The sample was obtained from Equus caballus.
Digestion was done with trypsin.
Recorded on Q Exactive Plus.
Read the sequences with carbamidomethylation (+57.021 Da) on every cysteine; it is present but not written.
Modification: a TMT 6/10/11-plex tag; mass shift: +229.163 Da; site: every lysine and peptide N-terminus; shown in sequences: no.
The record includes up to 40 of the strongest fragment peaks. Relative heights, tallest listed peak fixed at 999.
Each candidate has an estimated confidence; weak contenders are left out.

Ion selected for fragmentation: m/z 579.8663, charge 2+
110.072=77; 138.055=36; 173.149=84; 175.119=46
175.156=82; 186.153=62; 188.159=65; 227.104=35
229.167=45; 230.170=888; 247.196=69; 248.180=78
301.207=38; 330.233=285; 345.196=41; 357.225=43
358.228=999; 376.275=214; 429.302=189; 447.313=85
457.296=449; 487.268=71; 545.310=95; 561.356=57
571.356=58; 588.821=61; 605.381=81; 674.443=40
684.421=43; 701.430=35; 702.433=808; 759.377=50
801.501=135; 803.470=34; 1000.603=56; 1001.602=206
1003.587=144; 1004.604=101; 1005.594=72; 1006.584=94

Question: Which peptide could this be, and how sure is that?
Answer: QVPGTAK, 98%

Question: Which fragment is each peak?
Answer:
m/z 376.275: y1
m/z 447.313: y2
m/z 605.381: y4
m/z 702.433: y5
m/z 801.501: y6
m/z 358.228: b1
m/z 457.296: b2
m/z 684.421: y5-H2O
m/z 330.233: a1
m/z 429.302: a2
m/z 571.356: prec-NH3++
m/z 230.170: tag ion